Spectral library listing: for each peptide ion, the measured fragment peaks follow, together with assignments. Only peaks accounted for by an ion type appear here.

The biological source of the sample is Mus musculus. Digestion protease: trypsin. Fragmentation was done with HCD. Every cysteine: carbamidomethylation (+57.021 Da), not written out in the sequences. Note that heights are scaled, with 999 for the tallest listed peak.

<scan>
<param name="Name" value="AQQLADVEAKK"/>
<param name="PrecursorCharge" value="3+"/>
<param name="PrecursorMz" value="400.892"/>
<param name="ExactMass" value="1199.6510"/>
<mass>101.071 101.108 102.055 129.102 130.087 147.113 172.108 173.627 183.077 200.103 229.142 257.197 258.181 275.208 286.140 287.682 300.155 311.135 311.172 313.187 328.162 329.182 344.145 345.195 346.245 380.714 415.183 423.236 424.218 428.211 441.245 457.277 475.288 492.280 574.357 671.372 689.383 709.351 742.411 760.421 873.504</mass>
<intensity>134 21 90 999 221 304 39 17 316 307 32 51 21 194 33 51 75 59 33 21 128 60 60 39 237 44 77 18 34 18 46 147 255 63 177 19 190 25 23 213 46</intensity>
<ann>"immonium Q" "immonium K" "immonium E" "y1-H2O" "y1-NH3" "y1" "a2" "y3++" "b2-NH3" "b2" "y4-H2O++" "y2-H2O" "y2-NH3" "y2" "internal ADV" "y5++" "internal LAD" "b3-NH3" "internal EAK-H2O" "internal QLA" "b3" "internal EAK" "internal DVE" "y6++" "y3" "y7++" "internal ADVE" "b4-H2O" "b4-NH3" "internal QLAD" "b4" "y4-H2O" "y4" "y9-H2O++" "y5" "y6-H2O" "y6" "b7-NH3" "y7-H2O" "y7" "y8"</ann>
</scan>
Conf.: 0.99

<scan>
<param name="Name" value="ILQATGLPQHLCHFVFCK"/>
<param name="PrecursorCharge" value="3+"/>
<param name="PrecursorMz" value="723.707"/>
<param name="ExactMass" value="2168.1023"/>
<mass>101.071 110.072 120.081 129.102 130.086 133.043 143.118 147.113 171.113 172.108 199.181 200.103 212.103 226.119 227.175 230.113 242.150 251.151 289.133 290.118 307.144 308.106 313.187 355.234 454.211 553.278 624.294 700.348 728.342 736.851 773.349 837.408 907.946 963.461 997.437 1110.519 1247.577 1472.697</mass>
<intensity>558 936 669 600 357 135 148 388 102 98 999 177 164 206 303 56 231 53 79 54 581 174 54 130 480 189 116 139 48 407 115 154 49 48 138 99 146 220</intensity>
<ann>"immonium Q" "immonium H" "immonium F" "y1-H2O" "y1-NH3" "immonium C(cam)" "internal GL-CO" "y1" "internal GL" "internal QA-CO" "a2" "internal QA" "internal ATG-H2O" "internal PQ" "b2" "internal ATG" "internal LQ" "internal HL" "y2-H2O" "y2-NH3" "y2" "internal FC" "internal LQA" "b3" "y3" "y4" "y9++" "y5" "y11-NH3++" "y11++" "internal PQHLCH" "y6" "y15++" "y16-NH3++" "y7" "y8" "y9" "y11"</ann>
</scan>
Conf.: 0.99

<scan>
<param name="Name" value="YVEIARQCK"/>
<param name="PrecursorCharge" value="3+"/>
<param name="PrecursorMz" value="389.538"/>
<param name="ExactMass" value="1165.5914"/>
<mass>101.071 102.055 112.087 129.102 130.087 133.043 136.076 147.113 201.124 215.139 225.123 228.145 229.118 235.144 243.134 263.139 289.097 307.143 331.674 341.230 356.204 417.191 418.175 443.732 452.737 469.288 470.270 502.272 574.276 591.303 645.313 662.340 758.400 775.425 886.456 904.467</mass>
<intensity>12 46 12 123 61 30 999 57 108 155 13 18 70 215 11 14 10 35 32 13 12 16 20 79 54 18 18 23 18 24 51 158 12 97 13 43</intensity>
<ann>"immonium Q" "immonium E" "immonium R-NH3" "y1-H2O" "y1-NH3" "immonium C(cam)" "immonium Y" "y1" "internal VE-CO" "internal EI-CO" "internal EI-H2O" "internal AR" "internal VE" "a2" "internal EI" "b2" "internal QC" "y2" "y5++" "internal IAR" "internal ARQ" "y3-H2O" "y3-NH3" "y7-H2O++" "y7++" "internal IARQ" "internal EIAR" "y8++" "y4-NH3" "y4" "y5-NH3" "y5" "y6-NH3" "y6" "y7-H2O" "y7"</ann>
</scan>
Conf.: 0.99

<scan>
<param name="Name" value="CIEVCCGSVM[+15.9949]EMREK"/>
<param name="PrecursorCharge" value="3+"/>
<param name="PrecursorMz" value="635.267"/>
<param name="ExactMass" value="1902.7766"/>
<mass>102.055 129.103 130.087 133.043 147.113 246.127 256.111 274.122 287.081 305.091 371.139 378.091 389.148 403.165 432.257 465.123 502.233 563.296 669.784 692.341 701.782 719.314 751.316 775.382 807.333 839.376 874.444 938.447 961.477 1018.501 1082.491 1178.528</mass>
<intensity>37 576 169 424 264 999 17 159 61 39 59 19 19 118 47 22 46 87 68 103 75 21 19 118 17 83 67 17 39 91 38 37</intensity>
<ann>"immonium E" "y1-H2O" "y1-NH3" "a1" "y1" "a2" "b2-H2O" "b2" "internal CGS-H2O" "internal CGS" "internal EVC-H2O" "internal CCG" "internal EVC" "b3" "y3" "internal CCGS" "b4" "y4" "y11-CH4SO++" "y5" "y11++" "y12-CH4SO++" "y12++" "y6-CH4SO" "y13-NH3++" "y6" "y7-CH4SO" "y7" "y8-CH4SO" "y9-CH4SO" "y9" "y10-CH4SO"</ann>
</scan>
Conf.: 0.99